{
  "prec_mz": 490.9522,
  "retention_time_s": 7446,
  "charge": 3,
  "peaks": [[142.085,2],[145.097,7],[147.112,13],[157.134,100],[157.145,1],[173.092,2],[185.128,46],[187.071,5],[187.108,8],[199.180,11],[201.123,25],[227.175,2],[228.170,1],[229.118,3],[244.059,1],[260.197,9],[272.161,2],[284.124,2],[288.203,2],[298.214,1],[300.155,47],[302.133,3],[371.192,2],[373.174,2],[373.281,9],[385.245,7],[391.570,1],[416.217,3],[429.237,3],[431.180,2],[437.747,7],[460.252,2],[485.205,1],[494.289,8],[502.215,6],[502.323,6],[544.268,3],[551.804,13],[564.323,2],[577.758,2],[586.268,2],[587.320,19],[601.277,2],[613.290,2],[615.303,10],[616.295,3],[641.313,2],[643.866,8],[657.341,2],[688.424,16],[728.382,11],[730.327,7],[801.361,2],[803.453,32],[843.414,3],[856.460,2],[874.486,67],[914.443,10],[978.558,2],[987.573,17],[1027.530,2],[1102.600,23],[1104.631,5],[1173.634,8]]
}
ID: ALLADIADK[+58.0055]ELLK
How sure: 75%
Lower-ranked matches: none found
Fragment matches:
| m/z | ion |
|---|---|
| 147.11 | y1 |
| 157.13 | a2 |
| 185.13 | b2 |
| 187.07 | internal AD |
| 199.18 | internal LL-CO |
| 201.12 | internal DI-CO |
| 227.18 | internal LL |
| 229.12 | internal DI |
| 260.20 | y2 |
| 298.21 | b3 |
| 300.16 | internal LAD |
| 302.13 | internal DK[+58.0055] |
| 371.19 | internal ADIA |
| 373.17 | internal ADK[+58.0055] |
| 373.28 | y3 |
| 429.24 | y7-NH3^2+ |
| 431.18 | internal DK[+58.0055]E |
| 437.75 | y7^2+ |
| 494.29 | y8^2+ |
| 502.22 | internal ADK[+58.0055]E |
| 502.32 | y4 |
| 551.80 | y9^2+ |
| 587.32 | y10^2+ |
| 643.87 | y11^2+ |
| 688.42 | y5 |
| 803.45 | y6 |
| 874.49 | y7 |
| 987.57 | y8 |
| 1102.60 | y9 |
| 1173.63 | y10 |

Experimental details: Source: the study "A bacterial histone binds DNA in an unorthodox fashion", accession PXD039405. Experimental condition: organism: Bdellovibrio bacteriovorus; material: cells; extract: whole cell extract; method: Q Exactive, HCD, 120 min gradient. The proteins were cleaved with trypsin. Fragmentation mode: HCD.